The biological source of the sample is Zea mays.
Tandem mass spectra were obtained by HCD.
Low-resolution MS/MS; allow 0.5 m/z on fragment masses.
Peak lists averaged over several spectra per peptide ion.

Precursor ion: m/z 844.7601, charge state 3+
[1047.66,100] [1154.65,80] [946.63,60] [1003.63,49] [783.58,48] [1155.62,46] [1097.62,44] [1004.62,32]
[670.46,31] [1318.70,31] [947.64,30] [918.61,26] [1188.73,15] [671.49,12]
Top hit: SSLRPELYTPAYGGFFELDLEK 90%
Modifications: none; Molecular formula: C118H174N26O36; Monoisotopic mass: 2531.2584 Da; Bond coverage: 6 of 21
Peaks accounted for:
b6	670.46
b6 isotope	671.49
b7	783.58
a8	918.61
b8	946.63
b8 isotope	947.64
b9	1047.66
y9	1097.62
y10	1154.65
y10 isotope	1155.62